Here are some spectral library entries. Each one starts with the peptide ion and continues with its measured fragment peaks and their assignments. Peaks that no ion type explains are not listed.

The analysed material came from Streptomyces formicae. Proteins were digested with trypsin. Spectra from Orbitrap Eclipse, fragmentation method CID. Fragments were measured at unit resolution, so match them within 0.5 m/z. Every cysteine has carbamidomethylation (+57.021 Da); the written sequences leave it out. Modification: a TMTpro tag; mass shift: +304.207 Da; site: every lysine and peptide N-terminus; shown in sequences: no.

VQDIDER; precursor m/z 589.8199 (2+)
175.16	37	y1
286.10	34	y2-H2O
304.14	637	y2
404.30	55	b1
532.31	230	y4 or b2
580.88	280	p-H2O^2
647.39	265	b3 or y5
760.47	44	b4
775.33	34	y6
875.52	999	b5
876.55	51	b5 M+1
1004.57	78	b6
ID confidence: 99%

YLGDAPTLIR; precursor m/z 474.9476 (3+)
288.17	71	y2
291.17	104	y5-H2O^2 or b2^2
300.20	905	y5^2
326.75	99	y6-H2O^2
335.72	119	y6^2
401.24	352	y3
412.74	999	b5^2
461.30	107	b6^2
468.32	138	b1
468.92	94	p-H2O^3
502.34	143	y4
503.26	42	y4 M+1
581.39	347	b2
582.26	84	b2 M+1
599.40	885	y5
600.41	251	y5 M+1
624.86	41	b9^2
638.42	134	b3
670.49	42	y6
671.45	21	y6 M+1
753.42	524	b4
754.44	112	b4 M+1
824.44	454	b5
825.43	118	b5 M+1
ID confidence: 99%

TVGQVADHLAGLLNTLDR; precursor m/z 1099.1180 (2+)
406.28	75	b1
504.19	37	y4
505.32	82	b2
562.29	30	b3
618.33	62	y5
690.44	144	b4
731.41	105	y6
732.39	30	y6 M+1
761.42	28	a5
789.43	192	b5
790.38	36	b5 M+1
901.53	213	y8
902.47	52	y8 M+1
972.55	271	y9
973.53	60	y9 M+1
975.53	829	b7
976.52	134	b7 M+1
1085.62	151	y10
1112.53	113	b8
1204.68	51	y11-H2O
1222.69	999	y11
1223.65	285	y11 M+1
1225.61	206	b9
1226.63	46	b9 M+1
1296.70	167	b10
1297.67	44	b10 M+1
1337.68	163	y12
1353.76	49	b11
1354.56	28	b11 M+1
1408.73	258	y13
1409.74	78	y13 M+1
1448.76	74	b12-H2O
1466.83	107	b12
1467.78	50	b12 M+1
1507.74	139	y14
1508.73	43	y14 M+1
1562.94	28	b13-NH3
1579.94	72	b13
1580.89	32	b13 M+1
1692.89	216	y16
1693.81	147	y16 M+1
1791.89	95	y17
1792.87	58	y17 M+1
ID confidence: 99%

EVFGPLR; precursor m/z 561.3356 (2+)
175.06	162	y1
368.16	234	y3-NH3
369.23	57	y3-NH3 M+1
385.16	111	y3
406.22	92	a1
425.26	188	y4-NH3
434.23	576	b1
533.33	461	b2
552.28	693	p-H2O^2
589.28	219	y5
652.29	53	a3
680.46	390	b3
688.42	715	y6
737.40	999	b4
947.50	861	b6
ID confidence: 99%